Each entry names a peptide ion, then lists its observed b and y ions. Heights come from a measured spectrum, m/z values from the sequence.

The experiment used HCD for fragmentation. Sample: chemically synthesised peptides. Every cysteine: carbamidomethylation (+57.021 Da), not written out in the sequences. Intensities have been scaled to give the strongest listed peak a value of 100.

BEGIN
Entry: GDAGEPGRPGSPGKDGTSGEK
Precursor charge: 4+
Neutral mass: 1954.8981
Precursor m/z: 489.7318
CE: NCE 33
509.590	100% "y16³⁺"
763.882	48% "y16²⁺"
571.611	14% "y18³⁺"
595.290	14% "y19³⁺"
173.056	13% "b2"
693.305	13% "y7"
488.241	10% "y10²⁺"
578.278	9% "y6"
244.093	7% "b3"
147.113	6% "y1"
715.355	5% "y15²⁺"
856.914	4% "y18²⁺"
608.794	4% "y13²⁺"
552.604	3% "y17³⁺"
878.421	3% "y9"
420.209	3% "y4"
301.114	2% "b4"
477.239	2% "y15³⁺"
411.204	2% "y8²⁺"
821.400	2% "y8"
430.157	2% "b5"
521.257	2% "y5"
975.474	2% "y10"
828.403	1% "y17²⁺"
333.177	1% "y3"
560.267	1% "y12²⁺"
276.155	1% "y2"
1216.580	1% "y13"
406.198	1% "y13³⁺"
531.757	1% "y11²⁺"
439.714	1% "y9²⁺"
END

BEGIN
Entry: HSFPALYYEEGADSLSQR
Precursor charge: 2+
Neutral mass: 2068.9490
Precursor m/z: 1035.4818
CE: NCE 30
225.098	100% "b2"
372.167	83% "b3"
1698.797	71% "y15"
590.326	50% "y5"
1254.560	47% "y11"
1417.623	47% "y12"
923.436	35% "y16²⁺"
833.411	29% "y8"
1091.496	28% "y10"
962.454	22% "y9"
849.902	21% "y15²⁺"
653.341	20% "b6"
1530.707	16% "y13"
540.257	15% "b5"
816.404	14% "b7"
1845.865	13% "y16"
390.210	10% "y3"
175.119	9% "y1"
1237.552	9% "b10"
979.467	7% "b8"
705.353	6% "y6"
1480.638	6% "b13"
1932.897	6% "y17"
1601.744	6% "y14"
1108.510	6% "b9"
776.390	2% "y7"
303.178	2% "y2"
503.294	2% "y4"
966.952	1% "y17²⁺"
END

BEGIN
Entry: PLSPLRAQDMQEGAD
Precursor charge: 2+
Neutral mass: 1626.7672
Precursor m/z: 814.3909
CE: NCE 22
747.872	100% "b14²⁺"
683.843	61% "b12²⁺"
712.354	38% "b13²⁺"
298.176	23% "b3"
1237.636	21% "b11"
391.146	18% "y4"
709.322	18% "y13²⁺"
1330.606	16% "y12"
1109.577	14% "b10"
619.322	13% "b11²⁺"
978.537	13% "b9"
863.510	12% "b8"
211.144	12% "b2"
1417.638	12% "y13"
519.205	12% "y5"
650.245	10% "y6"
665.806	9% "y12²⁺"
664.414	5% "b6"
765.272	5% "y7"
1366.678	4% "b12"
964.368	4% "y9"
765.865	3% "y14²⁺"
262.103	3% "y3"
508.313	3% "b5"
735.451	2% "b7"
205.082	1% "y2"
134.045	1% "y1"
END

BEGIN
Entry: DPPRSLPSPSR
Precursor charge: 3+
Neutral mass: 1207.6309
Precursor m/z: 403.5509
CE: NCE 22
498.783	100% "y9²⁺"
543.289	53% "y5"
359.204	43% "y3"
272.148	41% "y5²⁺"
333.682	27% "b6²⁺"
666.357	18% "b6"
446.236	15% "y4"
382.208	10% "b7²⁺"
213.087	10% "b2"
425.725	6% "b8²⁺"
180.106	4% "y3²⁺"
553.273	4% "b5"
547.309	3% "y10²⁺"
175.119	2% "y1"
450.257	2% "y8²⁺"
277.140	2% "b5²⁺"
262.151	1% "y2"
850.442	1% "b8"
743.405	1% "y7"
310.140	1% "b3"
233.624	1% "b4²⁺"
656.373	1% "y6"
466.241	1% "b4"
223.622	1% "y4²⁺"
END

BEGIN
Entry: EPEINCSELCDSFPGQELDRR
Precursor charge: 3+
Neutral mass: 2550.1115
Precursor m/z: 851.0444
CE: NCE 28
1041.952	100% "y17²⁺"
984.931	47% "y16²⁺"
904.915	40% "y15²⁺"
602.807	27% "y10²⁺"
485.757	22% "y8²⁺"
796.878	21% "y13²⁺"
740.336	17% "y12²⁺"
861.399	16% "y14²⁺"
1098.494	15% "y18²⁺"
331.220	15% "y2"
1163.015	11% "y19²⁺"
660.321	9% "y11²⁺"
227.103	4% "b2"
175.119	4% "y1"
559.291	4% "y9²⁺"
1204.607	3% "y10"
437.230	3% "y7²⁺"
166.114	3% "y2²⁺"
356.145	3% "b3"
970.506	2% "y8"
344.690	1% "y5²⁺"
1211.542	1% "y20²⁺"
408.720	1% "y6²⁺"
280.169	1% "y4²⁺"
469.229	1% "b4"
583.272	1% "b5"
END

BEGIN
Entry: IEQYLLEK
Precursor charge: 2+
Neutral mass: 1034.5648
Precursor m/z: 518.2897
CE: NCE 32
922.488	100% "y7"
793.445	88% "y6"
243.134	66% "b2"
389.239	57% "y3"
665.387	55% "y5"
502.324	38% "y4"
276.155	32% "y2"
147.113	20% "y1"
534.256	16% "b4"
647.340	15% "b5"
371.193	13% "b3"
397.226	1% "y6²⁺"
333.197	1% "y5²⁺"
END

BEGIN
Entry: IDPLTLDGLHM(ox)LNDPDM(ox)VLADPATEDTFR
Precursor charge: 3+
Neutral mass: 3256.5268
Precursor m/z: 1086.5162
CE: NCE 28
936.442	100% "y8"
1122.506	49% "y10"
1051.469	40% "y9"
1235.590	36% "y11"
962.445	16% "b17²⁺"
847.391	16% "y15²⁺"
468.725	14% "y8²⁺"
540.303	14% "b5"
1564.768	12% "b14"
1011.979	12% "b18²⁺"
326.171	9% "b3"
1334.659	9% "y12"
888.927	9% "b16²⁺"
1335.698	8% "b12"
423.235	7% "y3"
768.352	6% "y6"
839.389	6% "y7"
229.118	5% "b2"
1449.741	5% "b13"
667.305	5% "y5"
538.262	5% "y4"
439.255	4% "b4"
653.387	4% "b6"
1068.521	4% "b19²⁺"
1245.567	3% "y22²⁺"
1359.623	3% "y24²⁺"
1410.147	3% "y25²⁺"
1303.081	3% "y23²⁺"
175.119	3% "y1"
526.238	3% "y9²⁺"
1222.614	3% "b11"
782.887	3% "b14²⁺"
1161.553	3% "b21²⁺"
1075.578	3% "b10"
618.299	2% "y11²⁺"
1481.694	2% "y13"
825.435	2% "b8"
1104.040	2% "b20²⁺"
1360.643	2% "b25²⁺"
1693.774	2% "y15"
904.904	2% "y16²⁺"
322.187	2% "y2"
961.925	1% "y17²⁺"
1160.515	1% "y20²⁺"
741.351	1% "y13²⁺"
END

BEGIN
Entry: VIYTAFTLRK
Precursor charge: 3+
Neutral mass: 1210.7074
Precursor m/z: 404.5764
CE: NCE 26
500.285	100% "y8²⁺"
735.451	76% "y6"
836.499	45% "y7"
664.414	40% "y5"
517.346	32% "y4"
418.753	30% "y7²⁺"
556.827	22% "y9²⁺"
368.229	20% "y6²⁺"
213.160	18% "b2"
416.298	7% "y3"
332.711	7% "y5²⁺"
999.562	6% "y8"
303.214	3% "y2"
147.113	3% "y1"
259.176	1% "y4²⁺"
END

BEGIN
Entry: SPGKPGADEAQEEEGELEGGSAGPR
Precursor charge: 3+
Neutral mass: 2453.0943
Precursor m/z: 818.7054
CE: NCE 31
601.305	100% "y7"
730.348	91% "y8"
843.432	54% "y9"
1029.496	46% "y11"
1158.539	21% "y12"
544.284	19% "y6"
329.193	14% "y3"
972.474	12% "y10"
713.310	9% "b14²⁺"
1287.581	9% "y13"
487.262	8% "y5"
400.230	8% "y4"
1140.499	6% "b24²⁺"
272.172	5% "y2"
1167.528	5% "b12"
1038.485	5% "b11"
648.789	5% "b13²⁺"
1416.624	5% "y14"
806.342	5% "b16²⁺"
584.267	4% "b12²⁺"
175.119	4% "y1"
1296.570	4% "b13"
370.208	4% "b4"
910.427	4% "b10"
741.821	4% "b15²⁺"
422.220	3% "y9²⁺"
185.092	3% "b2"
1611.677	2% "b16"
1425.613	2% "b14"
1042.954	2% "y21²⁺"
984.427	2% "b20²⁺"
927.405	2% "b18²⁺"
862.884	2% "b17²⁺"
242.114	1% "b3"
244.135	1% "y5²⁺"
519.746	1% "b11²⁺"
644.294	1% "y13²⁺"
END

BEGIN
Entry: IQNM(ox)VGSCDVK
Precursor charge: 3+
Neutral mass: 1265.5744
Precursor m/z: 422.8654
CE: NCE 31
246.181	100% "y2"
356.193	98% "b3"
665.292	55% "y6"
242.150	52% "b2"
147.113	52% "y1"
503.228	50% "b4"
746.350	37% "b7"
764.361	15% "y7"
608.271	15% "y5"
361.208	10% "y3"
END

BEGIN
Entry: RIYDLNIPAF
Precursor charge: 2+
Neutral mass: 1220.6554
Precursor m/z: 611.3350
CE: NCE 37
775.410	100% "b6"
334.176	76% "y3"
548.283	50% "b4"
888.494	22% "b7"
237.123	21% "y2"
166.086	17% "y1"
661.367	15% "b5"
433.256	4% "b3"
270.192	2% "b2"
1056.584	2% "b9"
447.260	2% "y4"
331.187	1% "b5²⁺"
444.751	1% "b7²⁺"
388.208	1% "b6²⁺"
985.547	1% "b8"
END